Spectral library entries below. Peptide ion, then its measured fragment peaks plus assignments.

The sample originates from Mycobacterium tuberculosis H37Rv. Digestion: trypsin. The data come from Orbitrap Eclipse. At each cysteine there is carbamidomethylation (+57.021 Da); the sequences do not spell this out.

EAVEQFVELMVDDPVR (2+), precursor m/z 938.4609
[115.385, 13]
[119.716, 12]
[123.080, 24]
[133.065, 35]
[145.065, 17]
[168.070, 14]
[175.119, 23] y(1)
[181.662, 90]
[183.075, 16] b(2)-H2O
[201.087, 44] b(2)
[201.124, 21] int VE-CO
[229.120, 20] int VE
[254.150, 20]
[283.463, 16]
[357.173, 17]
[371.240, 99] y(3)
[486.265, 36] y(4)
[504.464, 18]
[601.296, 25] y(5)
[649.839, 19]
[700.376, 22] y(6)
[759.575, 19]
[831.393, 51] y(7)
[832.418, 25]
[944.480, 43] y(8)
[966.522, 23]
[1073.532, 100] y(9)
[1172.594, 54] y(10)
[1319.669, 58] y(11)
[1320.655, 56]
[1321.680, 23]
[1447.734, 28] y(12)
[1496.213, 20]
Conf.: 99%

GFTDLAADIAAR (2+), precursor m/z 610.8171
[110.071, 3]
[120.081, 14] F immonium
[129.102, 4]
[136.076, 2]
[143.118, 2]
[147.113, 3]
[157.134, 2]
[173.128, 6]
[175.119, 9] y(1)
[177.102, 18] a(2)
[181.659, 3]
[183.149, 2]
[199.180, 2]
[201.087, 2]
[201.123, 3]
[205.097, 7] b(2)
[213.087, 2]
[217.082, 5] int TD
[246.156, 3] y(2)
[275.171, 2]
[288.208, 2]
[300.163, 2] y(3)-NH3
[306.146, 4] b(3)
[317.193, 4] y(3)
[327.129, 2]
[330.165, 3] int TDL
[355.071, 7]
[371.190, 2] int DLAA
[373.216, 2]
[403.162, 6] b(4)-H2O
[408.291, 11]
[421.172, 2] b(4)
[426.301, 21]
[430.278, 14] y(4)
[444.258, 4]
[444.312, 100]
[445.274, 2]
[471.359, 6]
[488.255, 2]
[506.263, 4]
[512.292, 2]
[516.245, 4] b(5)-H2O
[545.306, 10] y(5)
[557.341, 4]
[575.353, 11]
[583.377, 2]
[587.279, 2] b(6)-H2O
[593.362, 32]
[601.812, 2] prec-H2O++
[616.342, 34] y(6)
[657.425, 2]
[658.862, 2]
[686.383, 5]
[687.378, 50] y(7)
[747.348, 2]
[800.462, 17] y(8)
[802.422, 2]
[814.927, 2]
[818.385, 2]
[888.428, 2]
[915.487, 16] y(9)
[1004.444, 2]
[1016.534, 13] y(10)
[1031.526, 2]
Conf.: 99%